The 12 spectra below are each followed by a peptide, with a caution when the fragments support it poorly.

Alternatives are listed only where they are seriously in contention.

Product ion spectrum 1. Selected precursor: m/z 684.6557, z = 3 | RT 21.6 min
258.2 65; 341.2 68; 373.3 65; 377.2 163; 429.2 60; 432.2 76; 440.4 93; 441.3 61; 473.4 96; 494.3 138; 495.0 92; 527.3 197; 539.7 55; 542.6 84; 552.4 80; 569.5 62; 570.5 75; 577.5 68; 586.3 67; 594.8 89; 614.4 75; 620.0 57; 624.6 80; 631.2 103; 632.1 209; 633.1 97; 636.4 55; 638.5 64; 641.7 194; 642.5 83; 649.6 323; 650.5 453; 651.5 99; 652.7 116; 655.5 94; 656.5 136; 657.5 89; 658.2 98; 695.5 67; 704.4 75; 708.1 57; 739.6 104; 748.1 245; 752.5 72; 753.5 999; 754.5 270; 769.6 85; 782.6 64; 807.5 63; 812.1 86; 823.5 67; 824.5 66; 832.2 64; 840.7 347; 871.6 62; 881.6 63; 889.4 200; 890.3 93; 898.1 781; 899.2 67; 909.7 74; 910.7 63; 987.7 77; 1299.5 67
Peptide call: AWDGQSFK[+8.0142]ENQPESPSAR[+10.0083] (firm, 99%)
Mass error: -0.5 ppm
Explained intensity: 53%
Cleavages seen: 11 of 17
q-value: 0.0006
Species: Mus musculus
Order not fixed by the main ion series: A1-W2, K8-N10, P15-R18
Fragment assignments: 258.2 b2, 373.3 b3, 440.4 y4, 527.3 y5, 577.5 b10-18^2, 586.3 b10^2, 631.2 y11^2, 638.5 y6-18, 641.7 b11-18^2, 650.5 b11^2, 656.5 y6, 695.5 y12-18^2, 704.4 y12^2, 748.1 y13^2, 753.5 y7, 754.5 y7 iso1, 812.1 y14^2, 840.7 y15^2, 881.6 y8, 898.1 y16^2, 1299.5 b11

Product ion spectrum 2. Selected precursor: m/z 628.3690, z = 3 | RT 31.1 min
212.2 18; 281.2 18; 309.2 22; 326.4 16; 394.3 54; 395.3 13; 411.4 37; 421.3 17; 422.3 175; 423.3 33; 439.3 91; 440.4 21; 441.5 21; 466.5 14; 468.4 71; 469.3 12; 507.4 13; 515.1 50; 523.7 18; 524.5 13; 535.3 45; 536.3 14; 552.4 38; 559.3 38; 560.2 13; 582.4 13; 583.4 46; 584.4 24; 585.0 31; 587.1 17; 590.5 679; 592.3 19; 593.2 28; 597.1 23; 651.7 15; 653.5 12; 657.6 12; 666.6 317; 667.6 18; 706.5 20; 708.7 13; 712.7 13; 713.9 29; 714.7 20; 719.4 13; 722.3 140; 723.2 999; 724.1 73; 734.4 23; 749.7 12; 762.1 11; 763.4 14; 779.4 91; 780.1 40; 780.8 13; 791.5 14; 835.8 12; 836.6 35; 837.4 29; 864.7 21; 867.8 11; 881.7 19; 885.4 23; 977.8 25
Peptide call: GGPNIITLADIVK[+8.0142]DPVSR[+10.0083] (firm, 99%)
Mass error: +11.1 ppm
Explained intensity: 71%
Cleavages seen: 7 of 17
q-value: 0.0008
Species: Mus musculus
Order not fixed by the main ion series: T7-K13, P15-R18
Fragment assignments: 309.2 b4-17, 422.3 b5-17, 423.3 b5-17 iso1, 439.3 b5, 440.4 b5 iso1, 468.4 y4, 469.3 y4 iso1, 535.3 b6-17, 536.3 b6-17 iso1, 552.4 b6, 583.4 y5, 584.4 y5 iso1, 590.5 y16^3, 666.6 y12^2, 723.2 y13^2, 779.4 y14^2, 836.6 y15^2

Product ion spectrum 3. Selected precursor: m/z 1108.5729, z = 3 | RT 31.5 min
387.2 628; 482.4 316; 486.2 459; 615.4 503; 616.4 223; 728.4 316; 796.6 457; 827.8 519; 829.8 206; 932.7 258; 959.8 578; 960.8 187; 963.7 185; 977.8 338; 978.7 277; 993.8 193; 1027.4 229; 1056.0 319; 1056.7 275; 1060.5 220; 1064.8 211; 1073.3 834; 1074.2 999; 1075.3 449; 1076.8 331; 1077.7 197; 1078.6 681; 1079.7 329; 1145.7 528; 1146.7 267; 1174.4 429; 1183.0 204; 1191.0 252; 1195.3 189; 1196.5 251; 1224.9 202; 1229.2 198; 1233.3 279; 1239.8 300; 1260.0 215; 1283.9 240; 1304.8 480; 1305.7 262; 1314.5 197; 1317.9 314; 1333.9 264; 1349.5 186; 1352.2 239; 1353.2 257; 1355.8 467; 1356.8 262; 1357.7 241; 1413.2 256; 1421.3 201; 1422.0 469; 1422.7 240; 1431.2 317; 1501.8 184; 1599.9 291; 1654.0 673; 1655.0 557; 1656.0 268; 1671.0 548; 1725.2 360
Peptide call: GR[+10.0083]NDTFYLTPEPVVAPNSPIWYSVQPISR[+10.0083] (good, 90%)
Mass error: +2.4 ppm
Explained intensity: 44%
Cleavages seen: 10 of 28
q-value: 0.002
Species: Mus musculus
Order not fixed by the main ion series: G1-L8, P10-E11, P12-V14, P16-S18, P19-I20, S23-Q25, P26-R29
Fragment assignments: 482.4 y4, 796.6 y7, 827.8 y14^2, 932.7 b17-18^2, 959.8 y8, 960.8 y8 iso1, 977.8 b8, 1078.6 b9, 1079.7 b9 iso1, 1145.7 y9, 1146.7 y9 iso1, 1174.4 y21^2, 1304.8 b11, 1305.7 b11 iso1, 1355.8 y11, 1356.8 y11 iso1, 1413.2 b25-18^2 or b25-17^2, 1422.0 b25^2, 1599.9 b14, 1654.0 y14, 1655.0 y14 iso1, 1671.0 b15, 1725.2 y15

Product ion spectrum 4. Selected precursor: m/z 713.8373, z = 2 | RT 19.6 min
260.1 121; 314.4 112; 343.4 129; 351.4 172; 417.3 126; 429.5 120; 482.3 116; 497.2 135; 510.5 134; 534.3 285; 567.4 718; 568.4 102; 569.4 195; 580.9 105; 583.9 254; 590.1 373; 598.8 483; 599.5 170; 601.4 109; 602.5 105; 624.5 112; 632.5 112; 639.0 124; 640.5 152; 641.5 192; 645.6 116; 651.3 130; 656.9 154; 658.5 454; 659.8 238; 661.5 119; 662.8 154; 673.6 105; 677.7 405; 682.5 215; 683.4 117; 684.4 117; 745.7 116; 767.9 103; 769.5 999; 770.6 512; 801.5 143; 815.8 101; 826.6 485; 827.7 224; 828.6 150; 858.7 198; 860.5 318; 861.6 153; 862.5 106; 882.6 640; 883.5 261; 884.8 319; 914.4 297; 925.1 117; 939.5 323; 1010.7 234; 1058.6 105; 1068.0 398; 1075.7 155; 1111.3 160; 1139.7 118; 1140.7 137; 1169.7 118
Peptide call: TEE[+57.0215]KISDSEGFK (tentative, 40%); or TEEK[+57.0215]ISDSEGFK (speculative, 15%); or [+57.0215]-TEEKISDSEGFK (speculative, 15%); or TE[+57.0215]EKISDSEGFK (speculative, 5%); or another sequence or form (speculative, 25%)
Same sequence; the site is what is uncertain.
Fragment assignments under the best match: 351.4 y3, 417.3 b3, 567.4 y5, 568.4 y5 iso1, 598.8 y10^2, 640.5 b5-18, 641.5 b5-17, 658.5 b5, 682.5 y6, 683.4 y6 iso1, 769.5 y7, 770.6 y7 iso1, 860.5 b7, 861.6 b7 iso1, 882.6 y8, 883.5 y8 iso1, 1010.7 y9, 1058.6 b9-18

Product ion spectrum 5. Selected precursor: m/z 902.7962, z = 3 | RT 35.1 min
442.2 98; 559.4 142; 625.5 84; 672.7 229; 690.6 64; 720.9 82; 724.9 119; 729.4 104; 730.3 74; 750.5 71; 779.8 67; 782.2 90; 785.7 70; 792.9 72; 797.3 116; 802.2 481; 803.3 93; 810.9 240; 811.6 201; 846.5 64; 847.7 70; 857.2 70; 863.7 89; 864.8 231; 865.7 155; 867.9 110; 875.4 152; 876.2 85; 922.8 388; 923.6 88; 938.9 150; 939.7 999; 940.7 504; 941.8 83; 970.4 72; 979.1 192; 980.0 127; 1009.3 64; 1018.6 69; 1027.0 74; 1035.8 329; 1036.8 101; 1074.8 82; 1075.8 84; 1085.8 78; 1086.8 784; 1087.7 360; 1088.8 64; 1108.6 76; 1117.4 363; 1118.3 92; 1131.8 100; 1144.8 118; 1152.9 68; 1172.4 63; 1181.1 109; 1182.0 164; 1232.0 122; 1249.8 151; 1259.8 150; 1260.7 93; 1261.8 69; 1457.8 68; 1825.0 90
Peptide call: DETGAYLIDR[+10.0083]DPTYFGPILNFLR[+10.0083] (firm, 99%)
Mass error: +2.4 ppm
Explained intensity: 72%
Cleavages seen: 17 of 22
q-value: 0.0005
Species: Mus musculus
Order not fixed by the main ion series: D1-E2, D9-R10, P12-T13, F21-R23
Fragment assignments: 442.2 y7^2, 559.4 y4, 625.5 y10^2, 672.7 y5, 724.9 y12^2, 729.4 b13^2, 750.5 b7, 782.2 y13^2, 785.7 y6, 802.2 b14-18^2, 810.9 b14^2, 846.5 b8-17, 863.7 b8, 864.8 y22^3 or y14^2, 922.8 y15^2, 939.7 y8, 940.7 y8 iso1, 979.1 y16^2, 1009.3 b18-18^2, 1035.8 y17^2, 1074.8 b19^2, 1086.8 y9, 1087.7 y9 iso1, 1117.4 y18^2, 1131.8 b20^2, 1144.8 b10, 1152.9 y19^2, 1172.4 y20-18^2, 1181.1 y20^2, 1232.0 y21^2, 1249.8 y10, 1259.8 b11, 1260.7 b11 iso1, 1457.8 b13, 1825.0 b16

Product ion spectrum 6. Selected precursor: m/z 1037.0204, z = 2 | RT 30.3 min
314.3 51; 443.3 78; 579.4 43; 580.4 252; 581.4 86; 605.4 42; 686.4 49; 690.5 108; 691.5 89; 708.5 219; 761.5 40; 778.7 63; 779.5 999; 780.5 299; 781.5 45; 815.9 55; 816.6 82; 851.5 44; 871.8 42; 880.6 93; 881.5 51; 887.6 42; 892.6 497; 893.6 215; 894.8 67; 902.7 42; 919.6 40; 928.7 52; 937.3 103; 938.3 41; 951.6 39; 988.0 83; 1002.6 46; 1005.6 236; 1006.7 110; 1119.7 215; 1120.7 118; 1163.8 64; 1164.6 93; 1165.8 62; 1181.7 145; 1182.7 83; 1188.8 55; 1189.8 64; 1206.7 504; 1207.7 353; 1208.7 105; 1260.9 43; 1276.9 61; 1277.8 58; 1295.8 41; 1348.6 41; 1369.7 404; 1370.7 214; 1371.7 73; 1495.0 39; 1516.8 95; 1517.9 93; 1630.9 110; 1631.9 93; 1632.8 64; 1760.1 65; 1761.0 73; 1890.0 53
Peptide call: VTLENFYSNLIAQHEER[+10.0083] (firm, 99%)
Mass error: +2.9 ppm
Explained intensity: 75%
Cleavages seen: 10 of 16
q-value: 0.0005
Species: Mus musculus
Order not fixed by the main ion series: V1-T2, L3-N5, H14-R17
Fragment assignments: 580.4 y4, 581.4 y4 iso1, 686.4 b6-18, 708.5 y5, 761.5 y6-18, 779.5 y6, 780.5 y6 iso1, 880.6 y14^2 or b15^2, 892.6 y7, 893.6 y7 iso1, 937.3 y15^2, 1005.6 y8, 1006.7 y8 iso1, 1119.7 y9, 1120.7 y9 iso1, 1163.8 b10-18, 1164.6 b10-17, 1165.8 b10-17 iso1, 1181.7 b10, 1182.7 b10 iso1, 1188.8 y10-18, 1189.8 y10-17, 1206.7 y10, 1207.7 y10 iso1, 1276.9 b11-18, 1348.6 b12-17, 1369.7 y11, 1370.7 y11 iso1, 1516.8 y12, 1517.9 y12 iso1, 1630.9 y13 or b14

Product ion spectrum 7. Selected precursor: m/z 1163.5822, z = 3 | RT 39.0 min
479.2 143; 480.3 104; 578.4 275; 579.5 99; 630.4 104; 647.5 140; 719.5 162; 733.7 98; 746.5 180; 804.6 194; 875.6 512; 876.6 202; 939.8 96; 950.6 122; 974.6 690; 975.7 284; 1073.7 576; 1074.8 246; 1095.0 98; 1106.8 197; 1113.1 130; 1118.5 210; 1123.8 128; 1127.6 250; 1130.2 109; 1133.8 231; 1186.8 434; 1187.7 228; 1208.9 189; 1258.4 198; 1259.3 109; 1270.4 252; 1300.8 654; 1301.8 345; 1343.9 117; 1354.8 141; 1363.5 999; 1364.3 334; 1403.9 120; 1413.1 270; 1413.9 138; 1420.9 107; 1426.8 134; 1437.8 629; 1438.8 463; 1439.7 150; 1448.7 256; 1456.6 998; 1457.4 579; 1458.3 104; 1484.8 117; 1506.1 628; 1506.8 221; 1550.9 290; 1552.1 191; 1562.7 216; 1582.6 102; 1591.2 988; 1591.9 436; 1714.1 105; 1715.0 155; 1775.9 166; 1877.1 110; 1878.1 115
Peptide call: NH[+57.0215]GLVSVGESVEEAFYYIHNLVVAC[+57.0215]EIQVR (tentative, 40%); or [+57.0215]-NHGLVSVGESVEEAFYYIHNLVVAC[+57.0215]EIQVR (speculative, 30%); or another sequence or form (speculative, 30%)
Same sequence; the site is what is uncertain.
Fragment assignments under the best match: 479.2 b4, 578.4 b5, 579.5 b5 iso1, 647.5 b6-18, 719.5 y12^2, 733.7 b14^2, 746.5 b7-18, 804.6 y6, 875.6 y7, 876.6 y7 iso1, 950.6 b9, 974.6 y8, 975.7 y8 iso1, 1073.7 y9, 1074.8 y9 iso1, 1095.0 b19^2, 1186.8 y10, 1187.7 y10 iso1, 1208.9 b21^2, 1258.4 b22^2, 1270.4 y21^2, 1300.8 y11, 1301.8 y11 iso1, 1363.5 y23^2, 1403.9 y24-18^2, 1413.1 y24^2, 1420.9 y12-17, 1437.8 y12, 1438.8 y12 iso1, 1448.7 b14-17, 1456.6 y25^2, 1506.1 y26^2, 1550.9 y13, 1552.1 y13 iso1, 1562.7 y27^2, 1591.2 y28^2, 1714.1 y14, 1775.9 b16, 1877.1 y15, 1878.1 y15 iso1

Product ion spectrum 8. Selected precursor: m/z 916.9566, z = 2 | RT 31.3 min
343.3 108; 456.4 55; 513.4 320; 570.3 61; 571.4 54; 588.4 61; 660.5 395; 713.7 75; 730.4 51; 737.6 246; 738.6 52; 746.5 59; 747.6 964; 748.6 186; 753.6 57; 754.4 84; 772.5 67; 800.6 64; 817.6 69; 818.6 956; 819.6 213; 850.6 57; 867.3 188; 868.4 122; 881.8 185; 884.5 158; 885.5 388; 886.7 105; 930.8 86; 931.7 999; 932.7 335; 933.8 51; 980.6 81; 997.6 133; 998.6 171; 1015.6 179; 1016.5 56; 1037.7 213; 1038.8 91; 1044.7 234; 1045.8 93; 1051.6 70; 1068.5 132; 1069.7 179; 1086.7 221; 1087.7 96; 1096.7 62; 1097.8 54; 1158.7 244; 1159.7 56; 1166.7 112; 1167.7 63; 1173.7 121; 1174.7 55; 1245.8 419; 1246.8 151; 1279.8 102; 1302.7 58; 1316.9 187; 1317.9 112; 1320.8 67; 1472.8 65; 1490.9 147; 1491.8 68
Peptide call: GDTDQASNILASFGLSAR[+10.0083] (firm, 99%)
Mass error: +2.5 ppm
Explained intensity: 77%
Cleavages seen: 11 of 17
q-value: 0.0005
Order not fixed by the main ion series: G1-Q5, S16-R18
Fragment assignments: 343.3 y3, 456.4 y4, 513.4 y5, 570.3 b6-18, 588.4 b6, 660.5 y6, 730.4 y7-17, 747.6 y7, 748.6 y7 iso1, 772.5 b8-17, 800.6 y8-18, 818.6 y8, 819.6 y8 iso1, 884.5 b9-18, 885.5 b9-17, 931.7 y9, 932.7 y9 iso1, 997.6 b10-18, 998.6 b10-17, 1015.6 b10, 1016.5 b10 iso1, 1044.7 y10, 1045.8 y10 iso1, 1069.7 b11-17, 1086.7 b11, 1087.7 b11 iso1, 1158.7 y11, 1159.7 y11 iso1, 1173.7 b12, 1174.7 b12 iso1, 1245.8 y12, 1246.8 y12 iso1, 1302.7 b13-18, 1316.9 y13, 1317.9 y13 iso1, 1320.8 b13, 1472.8 b15-18, 1490.9 b15, 1491.8 b15 iso1

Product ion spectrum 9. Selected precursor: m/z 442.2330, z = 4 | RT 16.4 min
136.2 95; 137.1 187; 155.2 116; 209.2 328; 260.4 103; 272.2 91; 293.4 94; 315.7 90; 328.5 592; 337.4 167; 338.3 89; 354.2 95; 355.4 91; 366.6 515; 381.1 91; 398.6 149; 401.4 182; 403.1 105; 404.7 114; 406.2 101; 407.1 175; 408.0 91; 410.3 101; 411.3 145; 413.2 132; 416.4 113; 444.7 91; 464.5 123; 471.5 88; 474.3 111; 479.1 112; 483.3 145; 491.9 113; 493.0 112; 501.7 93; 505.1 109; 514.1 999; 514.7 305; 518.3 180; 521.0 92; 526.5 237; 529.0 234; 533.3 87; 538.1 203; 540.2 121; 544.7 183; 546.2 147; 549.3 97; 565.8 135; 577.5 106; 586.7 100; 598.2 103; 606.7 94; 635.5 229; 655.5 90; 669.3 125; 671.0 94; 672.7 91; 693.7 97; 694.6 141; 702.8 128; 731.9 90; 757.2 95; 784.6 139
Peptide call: AHQC[+57.0215]GDDDK[+8.0142]TR[+10.0083]PLVK[+8.0142] (firm, 99%)
Mass error: +13.7 ppm
Explained intensity: 26%
Cleavages seen: 9 of 14
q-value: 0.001
Species: Mus musculus
Order not fixed by the main ion series: A1-H2, G5-D6, D8-K9, T10-R11, P12-L13
Fragment assignments: 155.2 y1, 209.2 b2, 328.5 y8^3, 337.4 b3, 366.6 y6^2 or y9^3, 464.5 y4, 491.9 y8^2, 518.3 b9^2, 635.5 y11^2, 669.3 b6, 757.2 b13^2

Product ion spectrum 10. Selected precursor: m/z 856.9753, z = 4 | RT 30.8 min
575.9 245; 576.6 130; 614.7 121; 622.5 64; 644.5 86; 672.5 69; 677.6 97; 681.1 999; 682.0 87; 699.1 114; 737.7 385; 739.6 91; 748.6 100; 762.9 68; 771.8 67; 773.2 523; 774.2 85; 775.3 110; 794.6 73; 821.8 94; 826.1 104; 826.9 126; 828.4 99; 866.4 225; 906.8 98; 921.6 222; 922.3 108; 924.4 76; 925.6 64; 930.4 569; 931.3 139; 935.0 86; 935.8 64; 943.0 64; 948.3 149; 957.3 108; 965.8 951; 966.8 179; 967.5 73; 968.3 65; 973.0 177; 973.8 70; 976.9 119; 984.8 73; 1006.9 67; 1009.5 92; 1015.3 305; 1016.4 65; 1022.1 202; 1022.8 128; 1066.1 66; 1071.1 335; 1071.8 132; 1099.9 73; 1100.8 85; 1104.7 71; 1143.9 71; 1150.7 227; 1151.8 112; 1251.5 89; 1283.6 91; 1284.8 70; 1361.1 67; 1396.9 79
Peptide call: LTFFNSTLNTSGLVAQGEALPIPGAHR[+10.0083]PGLVTK[+8.0142] (firm, 99%)
Mass error: +2.6 ppm
Explained intensity: 60%
Cleavages seen: 16 of 32
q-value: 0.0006
Species: Mus musculus
Order not fixed by the main ion series: S6-L8, N9-T10, S11-G12, Q16-E18, P21-I22, P23-R27, P28-K33
Fragment assignments: 575.9 y11^2, 622.5 y6, 681.1 y13^2, 737.7 y14^2, 762.9 y23^3, 773.2 y15^2, 866.4 y17^2 or y26-18^3, 924.4 b8, 930.4 y18^2, 935.0 y28^3, 965.8 y19^2, 973.0 y29^3, 976.9 b19^2, 1015.3 y20^2, 1022.1 y30^3, 1071.1 y31^3, 1104.7 y32^3, 1143.9 y23^2, 1150.7 y11, 1151.8 y11 iso1, 1251.5 y25^2, 1283.6 b12, 1284.8 b12 iso1

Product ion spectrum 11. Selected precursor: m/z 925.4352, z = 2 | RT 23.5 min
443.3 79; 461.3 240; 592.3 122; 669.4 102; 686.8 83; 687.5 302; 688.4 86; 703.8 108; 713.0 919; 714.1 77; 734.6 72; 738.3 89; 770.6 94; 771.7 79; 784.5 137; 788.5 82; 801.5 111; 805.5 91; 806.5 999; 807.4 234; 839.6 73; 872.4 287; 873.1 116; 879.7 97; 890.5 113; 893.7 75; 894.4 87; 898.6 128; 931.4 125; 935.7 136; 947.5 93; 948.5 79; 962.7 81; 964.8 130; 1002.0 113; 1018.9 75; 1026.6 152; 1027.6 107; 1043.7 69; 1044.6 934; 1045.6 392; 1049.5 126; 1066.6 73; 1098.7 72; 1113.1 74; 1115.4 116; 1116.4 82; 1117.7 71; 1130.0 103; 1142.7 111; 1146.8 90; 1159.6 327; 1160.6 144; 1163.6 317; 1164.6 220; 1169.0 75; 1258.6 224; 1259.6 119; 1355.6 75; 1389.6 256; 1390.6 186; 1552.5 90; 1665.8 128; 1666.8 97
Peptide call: YFDR[+10.0083]VDENNPEYLR[+10.0083] (firm, 99%)
Mass error: +0.7 ppm
Explained intensity: 67%
Cleavages seen: 9 of 13
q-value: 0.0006
Species: Mus musculus
Order not fixed by the main ion series: Y1-F2, E7-N8, P10-E11, Y12-L13
Fragment assignments: 443.3 y3-18, 461.3 y3, 592.3 b4, 669.4 y5-18, 687.5 y5, 688.4 y5 iso1, 713.0 y11^2, 770.6 y12^2, 784.5 y6-17, 788.5 b6-18, 801.5 y6, 806.5 b6, 807.4 b6 iso1, 1026.6 y8-18, 1027.6 y8-18 iso1, 1044.6 y8, 1045.6 y8 iso1, 1049.5 b8, 1159.6 y9, 1160.6 y9 iso1, 1163.6 b9, 1164.6 b9 iso1, 1258.6 y10, 1259.6 y10 iso1, 1389.6 b11, 1390.6 b11 iso1, 1665.8 b13, 1666.8 b13 iso1

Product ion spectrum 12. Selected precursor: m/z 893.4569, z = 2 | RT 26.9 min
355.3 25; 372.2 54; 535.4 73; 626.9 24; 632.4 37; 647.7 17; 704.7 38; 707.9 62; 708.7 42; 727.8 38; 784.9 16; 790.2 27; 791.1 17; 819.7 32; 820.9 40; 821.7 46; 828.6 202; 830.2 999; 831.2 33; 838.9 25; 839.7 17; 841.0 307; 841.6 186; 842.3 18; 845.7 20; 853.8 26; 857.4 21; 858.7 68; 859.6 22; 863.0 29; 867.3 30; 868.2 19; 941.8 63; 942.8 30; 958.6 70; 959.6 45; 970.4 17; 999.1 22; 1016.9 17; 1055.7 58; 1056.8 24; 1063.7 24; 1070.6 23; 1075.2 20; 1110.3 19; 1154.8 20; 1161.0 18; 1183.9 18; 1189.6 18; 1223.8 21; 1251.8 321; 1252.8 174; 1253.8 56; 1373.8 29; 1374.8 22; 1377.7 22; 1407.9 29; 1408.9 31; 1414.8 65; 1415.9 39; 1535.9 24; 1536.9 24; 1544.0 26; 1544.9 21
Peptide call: [+57.0215]-NAEYPVNLPVEDIQK (fair, 70%); or another sequence or form (speculative, 30%)
Fragment assignments: 355.3 b3-17, 372.2 b3, 535.4 b4, 828.6 y7, 941.8 y8, 942.8 y8 iso1, 958.6 b8, 959.6 b8 iso1, 1251.8 y11, 1252.8 y11 iso1, 1414.8 y12, 1415.9 y12 iso1, 1544.0 y13, 1544.9 y13 iso1

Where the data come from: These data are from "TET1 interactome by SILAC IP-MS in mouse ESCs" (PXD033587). In terms of species, the sample is from Mus musculus. The study asks whether TET1 has catalytic activity-independent functions at bivalent genes in mouse embryonic stem cells by mapping its protein interactome. FLAG-tagged TET1 immunoprecipitates were compared with empty-vector immunoprecipitates by SILAC, in two label-swapped biological replicates. FLAG immunoprecipitation, SDS elution, SDS-PAGE with 5-7 gel slices per lane, trypsin digestion; nano reverse-phase C18 LC, LTQ-Orbitrap Velos with CID; SILAC light versus heavy (Lys6 or Lys8/Arg10) label swap. Sample conditions: material: embryonic stem cells; silac mix: empty vector IP (light) vs Tet1 FLAG IP (heavy). The peptides result from digestion with trypsin. The measurements used LTQ Orbitrap Velos as the mass spectrometer and CID for fragmentation. Low-resolution MS/MS; allow 0.5 m/z on fragment masses.